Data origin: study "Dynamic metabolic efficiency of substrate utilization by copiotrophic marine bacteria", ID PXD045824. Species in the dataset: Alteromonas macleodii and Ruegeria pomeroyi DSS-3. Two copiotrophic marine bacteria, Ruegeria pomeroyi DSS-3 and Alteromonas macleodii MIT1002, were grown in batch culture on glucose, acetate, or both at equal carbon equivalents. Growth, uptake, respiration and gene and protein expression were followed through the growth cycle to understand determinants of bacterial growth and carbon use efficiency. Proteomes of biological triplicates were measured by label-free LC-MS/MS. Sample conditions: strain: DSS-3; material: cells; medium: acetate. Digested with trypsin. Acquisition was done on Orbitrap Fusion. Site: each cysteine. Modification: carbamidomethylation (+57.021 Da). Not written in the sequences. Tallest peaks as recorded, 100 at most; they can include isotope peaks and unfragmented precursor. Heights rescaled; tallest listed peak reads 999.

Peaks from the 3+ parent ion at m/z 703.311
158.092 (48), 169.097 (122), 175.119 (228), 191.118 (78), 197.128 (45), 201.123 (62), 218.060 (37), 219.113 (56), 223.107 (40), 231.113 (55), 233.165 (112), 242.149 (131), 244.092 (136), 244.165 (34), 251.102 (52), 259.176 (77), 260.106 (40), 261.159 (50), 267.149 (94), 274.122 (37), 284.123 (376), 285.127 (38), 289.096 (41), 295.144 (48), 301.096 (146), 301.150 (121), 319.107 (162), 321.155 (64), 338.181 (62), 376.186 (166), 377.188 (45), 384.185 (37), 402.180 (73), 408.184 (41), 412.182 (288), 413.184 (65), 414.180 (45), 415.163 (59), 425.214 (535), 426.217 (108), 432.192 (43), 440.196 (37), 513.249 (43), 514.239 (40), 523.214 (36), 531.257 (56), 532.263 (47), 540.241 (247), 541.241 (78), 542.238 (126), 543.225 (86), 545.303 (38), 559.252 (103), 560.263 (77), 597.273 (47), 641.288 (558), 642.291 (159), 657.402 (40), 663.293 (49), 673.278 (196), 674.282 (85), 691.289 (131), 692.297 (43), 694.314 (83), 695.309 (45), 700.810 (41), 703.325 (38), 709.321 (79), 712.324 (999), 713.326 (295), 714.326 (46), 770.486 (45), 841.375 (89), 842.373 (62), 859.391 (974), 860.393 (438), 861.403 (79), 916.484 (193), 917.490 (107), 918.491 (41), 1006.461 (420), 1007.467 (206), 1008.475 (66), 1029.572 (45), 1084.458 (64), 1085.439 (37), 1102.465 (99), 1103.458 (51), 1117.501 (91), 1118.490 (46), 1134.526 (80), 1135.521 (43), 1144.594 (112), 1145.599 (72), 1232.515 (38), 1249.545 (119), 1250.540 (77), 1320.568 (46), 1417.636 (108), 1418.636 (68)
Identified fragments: 158.092 y1-NH3, 169.097 internal PA, 175.119 y1, 191.118 internal FA-CO, 218.060 internal CG, 219.113 internal FA, 223.107 internal SY-CO, 242.149 b3, 244.092 internal DQ, 251.102 internal SY, 267.149 internal FF-CO, 274.122 internal LC, 284.123 internal PAD, 285.127 internal PAD 13C, 295.144 internal FF, 301.096 internal CGT-H2O, 319.107 internal CGT, 321.155 y2-NH3, 338.181 y2, 402.180 b4, 408.184 y3-NH3, 412.182 internal PADQ, 413.184 internal PADQ 13C, 415.163 internal MPAD, 425.214 y3, 426.217 y3 13C, 432.192 internal LCGT, 523.214 y4-NH3, 540.241 y4, 541.241 y4 13C, 542.238 b6-H2O, 559.252 y9-NH3++, 641.288 y5, 642.291 y5 13C, 663.293 a7, 673.278 b7-H2O, 674.282 b7-H2O 13C, 691.289 b7, 692.297 b7 13C, 694.314 y6-H2O, 700.810 y12-NH3++, 709.321 y12++, 712.324 y6, 713.326 y6 13C, 714.326 y6 13C2, 841.375 b9-H2O, 842.373 b9-H2O 13C, 1006.461 y8, 1007.467 y8 13C, 1008.475 y8 13C2, 1084.458 b11-H2O, 1085.439 b11-NH3, 1102.465 b11, 1117.501 y9-NH3, 1134.526 y9, 1135.521 y9 13C, 1232.515 b12-NH3, 1417.636 y12, 1418.636 y12 13C
Potential peptides:
#1 GALCGTMPADQFFATDSYR	secure
Calculated mass: 2106.9139 Da; Bond coverage: 11 of 18; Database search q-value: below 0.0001; Source protein: OmpA family protein (SPOA0004, Q5LLK5); Position in protein: 71-89; Species: Ruegeria pomeroyi; Order taken from the database: G1-L3, G5-M7, P8-D10